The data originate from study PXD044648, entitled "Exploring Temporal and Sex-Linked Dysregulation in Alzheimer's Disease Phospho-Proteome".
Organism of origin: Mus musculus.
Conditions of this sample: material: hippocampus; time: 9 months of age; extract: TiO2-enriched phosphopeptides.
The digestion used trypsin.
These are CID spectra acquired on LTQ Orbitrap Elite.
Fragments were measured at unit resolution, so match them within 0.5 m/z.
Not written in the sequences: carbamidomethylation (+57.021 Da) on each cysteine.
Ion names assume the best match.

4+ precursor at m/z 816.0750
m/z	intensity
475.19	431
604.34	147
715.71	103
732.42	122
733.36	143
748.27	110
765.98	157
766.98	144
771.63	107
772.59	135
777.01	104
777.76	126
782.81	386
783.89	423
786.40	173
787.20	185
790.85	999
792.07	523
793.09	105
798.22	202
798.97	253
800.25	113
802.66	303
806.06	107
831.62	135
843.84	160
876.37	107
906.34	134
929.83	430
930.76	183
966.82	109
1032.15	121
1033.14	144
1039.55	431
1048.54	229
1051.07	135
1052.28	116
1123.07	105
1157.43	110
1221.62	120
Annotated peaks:
y4 475.19
y5 604.34
y6 733.36
b14²⁺ 790.85
b18²⁺ 1048.54
b20²⁺ 1157.43
b21²⁺ 1221.62
b15-H3PO4²⁺ 806.06
b18-H2O²⁺ 1039.55
Candidate: EGTQQASEGYFS[Phospho]QSQEEEFAQSEEPCAK
Probability correct: 0.45
Close rivals: EGTQQASEGYFSQS[Phospho]QEEEFAQSEEPCAK, 0.20; EGTQQAS[Phospho]EGYFSQSQEEEFAQSEEPCAK, 0.10; EGTQQASEGY[Phospho]FSQSQEEEFAQSEEPCAK, 0.05; something unlisted, 0.20
Observed mass: 3260.271 Da